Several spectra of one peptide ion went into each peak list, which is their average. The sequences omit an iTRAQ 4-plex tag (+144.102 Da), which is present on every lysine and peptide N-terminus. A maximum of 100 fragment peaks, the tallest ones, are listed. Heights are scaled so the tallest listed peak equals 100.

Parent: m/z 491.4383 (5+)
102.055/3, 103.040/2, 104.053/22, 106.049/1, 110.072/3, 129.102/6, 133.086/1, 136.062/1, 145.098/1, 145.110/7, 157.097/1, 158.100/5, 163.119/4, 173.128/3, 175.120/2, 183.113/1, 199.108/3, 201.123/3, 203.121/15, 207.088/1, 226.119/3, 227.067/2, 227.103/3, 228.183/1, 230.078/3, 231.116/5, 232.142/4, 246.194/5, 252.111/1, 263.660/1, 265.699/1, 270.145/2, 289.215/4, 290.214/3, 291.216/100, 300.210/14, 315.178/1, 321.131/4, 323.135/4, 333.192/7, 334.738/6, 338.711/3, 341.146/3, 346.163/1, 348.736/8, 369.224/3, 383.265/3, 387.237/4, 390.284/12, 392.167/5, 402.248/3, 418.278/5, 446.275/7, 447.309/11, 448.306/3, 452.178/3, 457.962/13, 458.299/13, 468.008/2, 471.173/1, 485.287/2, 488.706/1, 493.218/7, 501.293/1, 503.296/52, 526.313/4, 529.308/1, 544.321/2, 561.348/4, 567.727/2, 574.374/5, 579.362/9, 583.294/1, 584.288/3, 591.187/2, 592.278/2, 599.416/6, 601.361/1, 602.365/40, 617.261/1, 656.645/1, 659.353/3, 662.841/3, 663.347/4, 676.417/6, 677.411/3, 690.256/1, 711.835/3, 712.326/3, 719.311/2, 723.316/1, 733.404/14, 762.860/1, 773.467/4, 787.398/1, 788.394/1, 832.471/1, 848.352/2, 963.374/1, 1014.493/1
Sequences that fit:
1. STIGVMVTAS[Phospho]HNPEEDNGVK | medium, 70%
2. STIGVMVT[Phospho]ASHNPEEDNGVK | very low, 30%
The peaks do not settle the modification site.
Organism: Mus musculus
Assigned peaks under the best match: 102.055: imm E, 104.053: imm M, 110.072: imm H, 129.102: internal GV-CO, 145.110: whole tag, 157.097: internal GV, 173.128: internal VT-CO, 183.113: internal VT-H2O, 199.108: internal PE-CO, 201.123: internal VT, 203.121: internal VM-CO, 227.103: internal PE, 230.078: internal DN, 231.116: internal VM, 232.142: b1+, 252.111: internal HN, 291.216: y1+, 315.178: b2-H2O+, 323.135: internal NPE-H2O, 333.192: b2+, 341.146: internal NPE, 390.284: y2+, 418.278: a3+, 446.275: b3+, 447.309: y3+, 448.306: y3+ isotope, 471.173: internal PEED, 485.287: b4-H2O+, 503.296: b4+, 544.321: y4-NH3+, 561.348: y4+, 574.374: a5+, 602.365: b5+, 659.353: y5-NH3+, 662.841: b12-H3PO4++, 663.347: b12-H3PO4++ isotope, 711.835: b12++, 712.326: b12++ isotope, 733.404: b6+, 788.394: y6-NH3+, 832.471: b7+, 1014.493: y8-NH3+

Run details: Taxonomy: Mus musculus. Fragmentation method: HCD.